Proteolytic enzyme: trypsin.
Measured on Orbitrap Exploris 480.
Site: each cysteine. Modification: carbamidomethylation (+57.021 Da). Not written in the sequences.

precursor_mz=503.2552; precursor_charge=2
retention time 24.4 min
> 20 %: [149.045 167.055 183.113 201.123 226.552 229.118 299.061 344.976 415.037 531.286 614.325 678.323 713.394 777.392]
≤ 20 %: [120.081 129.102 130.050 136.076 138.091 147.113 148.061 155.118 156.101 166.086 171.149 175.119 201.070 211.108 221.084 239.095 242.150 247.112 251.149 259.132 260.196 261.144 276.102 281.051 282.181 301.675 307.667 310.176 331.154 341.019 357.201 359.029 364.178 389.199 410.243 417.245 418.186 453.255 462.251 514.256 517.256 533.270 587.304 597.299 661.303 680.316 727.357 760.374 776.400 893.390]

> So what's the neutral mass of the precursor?
1004.496 Da, from (m/z − 1.00728) × 2.

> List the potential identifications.
EVVM(ox)NRLE
Est. probability: 0.99

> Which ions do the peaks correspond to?
130.050 y1-H2O, 148.061 y1, 201.123 a2, 211.108 b2-H2O, 229.118 b2, 261.144 y2, 310.176 b3-H2O, 331.154 y5-NH3++, 357.201 y6-CH4SO++, 364.178 b6-H2O++, 389.199 y6++, 417.245 y3, 418.186 internal-M(ox)NR, 514.256 y4-NH3, 517.256 internal-VM(ox)NR, 531.286 y4, 614.325 y5-CH4SO, 678.323 y5, 713.394 y6-CH4SO, 727.357 b6-H2O, 777.392 y6

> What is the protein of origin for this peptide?
Fructose-1,6-bisphosphate aldolase, class II (fba, A0ABX5QPG2), residues 296 to 303.

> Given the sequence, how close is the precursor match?
The calculated m/z equals 503.2553; accordingly, the error equals -0.2 ppm.

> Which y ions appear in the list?
y1, y2, y3, y4, y5 and y6.